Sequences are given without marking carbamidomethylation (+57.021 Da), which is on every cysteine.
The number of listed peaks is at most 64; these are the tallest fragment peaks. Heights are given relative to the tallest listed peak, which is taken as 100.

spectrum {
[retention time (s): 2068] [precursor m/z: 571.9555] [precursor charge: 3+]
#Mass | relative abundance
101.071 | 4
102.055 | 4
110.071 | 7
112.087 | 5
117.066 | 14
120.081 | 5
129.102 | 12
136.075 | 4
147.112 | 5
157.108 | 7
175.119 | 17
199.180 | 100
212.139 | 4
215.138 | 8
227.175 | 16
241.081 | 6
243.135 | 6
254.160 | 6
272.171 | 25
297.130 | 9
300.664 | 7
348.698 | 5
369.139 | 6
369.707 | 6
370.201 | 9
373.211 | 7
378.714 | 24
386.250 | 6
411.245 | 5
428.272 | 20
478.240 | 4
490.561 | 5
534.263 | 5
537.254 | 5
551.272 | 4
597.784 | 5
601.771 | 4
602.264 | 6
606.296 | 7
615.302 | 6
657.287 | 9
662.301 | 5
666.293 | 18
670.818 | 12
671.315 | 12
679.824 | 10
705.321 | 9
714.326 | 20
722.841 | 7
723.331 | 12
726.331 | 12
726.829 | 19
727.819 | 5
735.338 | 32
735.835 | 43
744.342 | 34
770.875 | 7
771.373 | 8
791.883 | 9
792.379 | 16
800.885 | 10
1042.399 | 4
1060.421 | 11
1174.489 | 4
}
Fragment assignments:
- y1 +R, 175.119
- y2 +P, 272.171
- y3 +R, 428.272
- y5^2 +GD, 300.664
- y6^2 +R, 378.714
- y9^2 +ETD, 551.272
- y10^2 +Q, 615.302
- y11^2 +E, 679.824
- y12^2 +E, 744.342
- y13^2 +I, 800.885
- y13^3, 534.263
- b2 +LI, 227.175
- y1-H2O, 157.108
- y2-H2O, 254.160
- y3-NH3, 411.245
- y6-H2O^2, 369.707
- y6-NH3^2, 370.201
- y8-NH3^2, 478.240
- y10-H2O^2, 606.296
- y11-H2O^2, 670.818
- y11-NH3^2, 671.315
- y12-H2O^2, 735.338
- y12-NH3^2, 735.835
- y13-H2O^2, 791.883
- y13-NH3^2, 792.379
- a2, 199.180
- internal IE-CO, 215.138
- internal IE, 243.135
- imm Q, 101.071
- imm E, 102.055
- imm R-NH3, 112.087
Call: LIEEQETDRGDRPR, 0.99
PTMs: none | Error: +0.3 ppm | Explained intensity: 64% | Bond coverage: 10 of 13 | Taxon: Arabidopsis thaliana | Neutral mass: 1712.845 Da

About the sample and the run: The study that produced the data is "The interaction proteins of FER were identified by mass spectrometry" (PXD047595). In terms of species, the sample is from Arabidopsis thaliana. Conditions of this sample: genotype: FER-GFP transgenic; treatment: FER-GFP pull-down. Digestion protease: trypsin. Instrument: Q Exactive Plus, HCD.